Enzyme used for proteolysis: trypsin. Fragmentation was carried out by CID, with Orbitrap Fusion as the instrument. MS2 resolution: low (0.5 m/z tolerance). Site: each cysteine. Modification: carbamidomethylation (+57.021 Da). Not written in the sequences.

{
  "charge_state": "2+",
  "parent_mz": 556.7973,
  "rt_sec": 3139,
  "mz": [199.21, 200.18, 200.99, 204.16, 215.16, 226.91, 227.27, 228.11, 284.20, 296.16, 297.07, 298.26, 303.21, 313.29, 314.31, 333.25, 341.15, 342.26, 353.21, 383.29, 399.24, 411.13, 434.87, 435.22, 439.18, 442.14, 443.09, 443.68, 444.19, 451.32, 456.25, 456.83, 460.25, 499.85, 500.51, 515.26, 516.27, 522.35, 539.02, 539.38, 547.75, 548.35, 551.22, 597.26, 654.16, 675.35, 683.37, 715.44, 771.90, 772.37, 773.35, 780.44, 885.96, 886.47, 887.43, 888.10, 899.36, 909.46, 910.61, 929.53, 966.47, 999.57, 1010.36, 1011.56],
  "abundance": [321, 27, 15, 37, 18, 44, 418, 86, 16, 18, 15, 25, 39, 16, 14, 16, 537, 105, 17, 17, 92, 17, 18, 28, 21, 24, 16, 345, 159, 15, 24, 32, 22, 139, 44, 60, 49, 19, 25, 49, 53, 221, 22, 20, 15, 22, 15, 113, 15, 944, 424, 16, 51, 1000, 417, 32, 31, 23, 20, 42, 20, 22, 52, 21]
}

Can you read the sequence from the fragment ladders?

Neutral mass 1111.580 Da (precursor m/z 556.7973, 2+).

y fragments, read from the C-terminus, starting with one water and one proton (19.018):
y2 204.16: +185.14 = a mass that would fit A + N, or G + K/Q
y ion 675.35: +471.19 = a gap of unknown composition
y ion 772.37: +97.02 = P
y ion 886.47: +114.10 = N
y ion 999.57: +113.10 = L/I
The last y ion falls 113.02 short of MH+, which corresponds to L/I

We read the b series from the N-terminus, starting from a proton (1.007):
b2 227.27: +226.26 = a mass that would fit E + P, or L/I + L/I
b3 341.15: +113.88 = N
b ion 909.46: +568.31 = a gap of unknown composition
b ion 966.47: +57.01 = G
Final b -> MH+ less water: 128.11 = K/Q

That gives LLNP[471.19]G(K/Q); these steps do not settle the rest. L = Leu or Ile.

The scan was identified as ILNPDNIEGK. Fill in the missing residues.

- DNIE: calculated 471.197, observed 471.19
The peptide's calculated mass is 1111.587 Da.

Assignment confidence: secure
Peak labels: 204.16 y2, 675.35 y6, 772.37 y7, 886.47 y8, 443.68 y8 2+, 999.57 y9, 227.27 b2, 341.15 b3, 909.46 b8, 966.47 b9, 199.21 a2, 547.75 p-H2O 2+, 773.35 y7 M+1, 887.43 y8 M+1